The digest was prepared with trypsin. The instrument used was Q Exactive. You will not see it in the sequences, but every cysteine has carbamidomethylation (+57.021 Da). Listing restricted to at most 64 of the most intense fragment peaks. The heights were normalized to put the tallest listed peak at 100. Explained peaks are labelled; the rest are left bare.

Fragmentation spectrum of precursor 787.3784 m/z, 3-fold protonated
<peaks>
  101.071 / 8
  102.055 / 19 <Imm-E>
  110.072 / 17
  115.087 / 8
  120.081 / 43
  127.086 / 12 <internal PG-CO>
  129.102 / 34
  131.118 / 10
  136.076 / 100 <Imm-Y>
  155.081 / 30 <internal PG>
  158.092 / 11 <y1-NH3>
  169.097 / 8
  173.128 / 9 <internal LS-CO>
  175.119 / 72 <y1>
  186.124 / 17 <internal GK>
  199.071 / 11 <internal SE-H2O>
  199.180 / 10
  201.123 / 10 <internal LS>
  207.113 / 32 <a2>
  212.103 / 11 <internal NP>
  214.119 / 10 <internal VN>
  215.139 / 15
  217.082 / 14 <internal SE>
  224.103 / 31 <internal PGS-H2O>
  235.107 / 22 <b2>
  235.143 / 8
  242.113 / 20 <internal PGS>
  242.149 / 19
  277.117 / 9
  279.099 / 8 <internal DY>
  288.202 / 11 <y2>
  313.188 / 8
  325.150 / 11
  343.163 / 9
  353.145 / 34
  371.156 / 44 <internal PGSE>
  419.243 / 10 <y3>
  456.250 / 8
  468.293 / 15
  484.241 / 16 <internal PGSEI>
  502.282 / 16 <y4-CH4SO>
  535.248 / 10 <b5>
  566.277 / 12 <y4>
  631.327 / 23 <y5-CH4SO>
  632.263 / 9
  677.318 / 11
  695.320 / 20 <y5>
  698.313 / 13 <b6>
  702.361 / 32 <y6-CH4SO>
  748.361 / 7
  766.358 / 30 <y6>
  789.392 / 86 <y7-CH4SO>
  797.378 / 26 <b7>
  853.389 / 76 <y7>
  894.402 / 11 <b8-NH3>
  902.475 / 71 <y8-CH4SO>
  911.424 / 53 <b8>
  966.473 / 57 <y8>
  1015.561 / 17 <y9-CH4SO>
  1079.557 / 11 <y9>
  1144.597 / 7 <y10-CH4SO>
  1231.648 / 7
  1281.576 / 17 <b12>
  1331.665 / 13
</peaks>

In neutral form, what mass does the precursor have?
Mass (neutral) 2359.113 Da, computed as (m/z − 1.00728) × 3.

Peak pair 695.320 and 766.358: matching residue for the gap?
Observed 71.038, residue mass 71.037, matched to alanine (A).

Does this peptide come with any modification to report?
Yes. Modification(s): oxidation on M18.

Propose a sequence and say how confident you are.
YAGKDYVNPGSEILSAEM[+15.9949]MLR, probability 0.90; alternatively YAGKDYVNPGSEILSAEMM[+15.9949]LR, probability 0.05
The doubt is over which residue is modified.

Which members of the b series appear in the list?
b2, b5, b6, b7, b8 and b12.